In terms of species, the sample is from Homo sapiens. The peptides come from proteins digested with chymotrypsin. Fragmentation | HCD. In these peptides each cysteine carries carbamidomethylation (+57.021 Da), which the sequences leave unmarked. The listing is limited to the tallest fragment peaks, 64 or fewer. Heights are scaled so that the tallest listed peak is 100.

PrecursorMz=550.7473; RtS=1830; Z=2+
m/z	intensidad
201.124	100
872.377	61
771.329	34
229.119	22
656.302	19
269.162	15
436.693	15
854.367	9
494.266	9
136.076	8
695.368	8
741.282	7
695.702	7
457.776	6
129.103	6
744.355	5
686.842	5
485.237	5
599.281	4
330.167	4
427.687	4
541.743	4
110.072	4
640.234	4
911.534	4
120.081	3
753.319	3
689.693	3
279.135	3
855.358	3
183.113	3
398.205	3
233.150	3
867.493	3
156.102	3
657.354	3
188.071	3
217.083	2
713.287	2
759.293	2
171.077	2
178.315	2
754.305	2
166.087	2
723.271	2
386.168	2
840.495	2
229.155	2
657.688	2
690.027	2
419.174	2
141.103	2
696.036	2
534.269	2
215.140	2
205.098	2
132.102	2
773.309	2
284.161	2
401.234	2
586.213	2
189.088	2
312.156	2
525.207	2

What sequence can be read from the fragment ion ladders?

The precursor, m/z 550.7473 with charge state 2+, has neutral mass 1099.480 Da.

y series, reading in from the C-terminus, initial value water plus a proton (19.018):
y1 132.102: +113.084 = L/I
y2 269.162: +137.060 = H
y3 398.205: +129.043 = E
y4 485.237: +87.032 = S
y5 599.281: +114.044 = N
y6 656.302: +57.021 = G
y7 771.329: +115.027 = D
y8 872.377: +101.048 = T
Subtracting the last y ion from MH+: 228.11 = a gap consistent with D + L/I, or E + V, or M + P

Here is the b series, read from the N-terminus and starting from a proton (1.007):
b2 229.119: +228.112 = a gap consistent with D + L/I, or E + V, or M + P
b3 330.167: +101.048 = T

Partial sequence: [228.112 Da]TDGNSEHL. Any L could be I.

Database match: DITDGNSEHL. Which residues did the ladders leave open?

DI weighs 228.111, for the gap of 228.112.
Whole peptide: calculated 1099.478 Da, measured 1099.480.

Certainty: 99%
Explained peaks: y1 132.10, y2 269.16, y3 398.21, y4 485.24, y5 599.28, y6 656.30, y7 771.33, y7²⁺ 386.17, y8 872.38, y8²⁺ 436.69, b2 229.12, b3 330.17, y7-H2O 753.32, y7-NH3 754.31, y8-H2O 854.37, y8-NH3 855.36, y8-H2O²⁺ 427.69, b3-H2O 312.16, a2 201.12, parent-H2O²⁺ 541.74, int TD-CO 189.09, int IT 215.14, int TD 217.08, imm H 110.07